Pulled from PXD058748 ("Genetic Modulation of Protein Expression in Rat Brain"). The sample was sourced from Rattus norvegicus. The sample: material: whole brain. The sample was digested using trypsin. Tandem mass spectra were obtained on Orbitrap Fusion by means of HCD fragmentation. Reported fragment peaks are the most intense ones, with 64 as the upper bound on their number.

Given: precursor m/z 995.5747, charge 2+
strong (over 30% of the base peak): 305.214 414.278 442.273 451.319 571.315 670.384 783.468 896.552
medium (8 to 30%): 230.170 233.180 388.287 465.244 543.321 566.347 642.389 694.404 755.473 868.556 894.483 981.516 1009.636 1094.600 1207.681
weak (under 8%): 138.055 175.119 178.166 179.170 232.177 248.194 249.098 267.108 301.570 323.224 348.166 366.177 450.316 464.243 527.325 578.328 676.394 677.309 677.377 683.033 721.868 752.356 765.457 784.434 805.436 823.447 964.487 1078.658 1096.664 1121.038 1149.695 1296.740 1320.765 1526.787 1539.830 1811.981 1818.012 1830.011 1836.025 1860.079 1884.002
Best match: [TMTpro]-HEVLLISAEQDK[TMTpro]
ID confidence: 99%
Close rivals: none close
Modified residues: a TMTpro tag on the N-terminus and a TMTpro tag on K12 | Elemental formula: C76[13C]14H150N18[15N]4O27 | Calculated monoisotopic mass: 1989.1392 Da | Error: -2.2 ppm | Matched intensity: 82% | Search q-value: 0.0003 | Taxon: Rattus norvegicus | Observed mass: 1989.135 Da | Residues whose order the peaks leave open: none
Explained peaks: b4 at 783.468; b2 at 571.315; b3 at 670.384; y1 at 451.319; b1 at 442.273; b5 at 896.552; a1 at 414.278; intact tag at 305.214; b6 at 1009.636; y6 at 981.516; a3 at 642.389; y2 at 566.347; y3 at 694.404; a2 at 543.321; y5 at 894.483; a4 at 755.473; y7 at 1094.600; y8 at 1207.681; a5 at 868.556; y4 at 823.447; b7 at 1096.664; y3-NH3 at 677.377; b7-H2O at 1078.658; y3-H2O at 676.394; b11 at 1539.830; y4-H2O at 805.436; y9 at 1320.765; b4-H2O at 765.457; b8-H2O at 1149.695; b9 at 1296.740; y6-NH3 at 964.487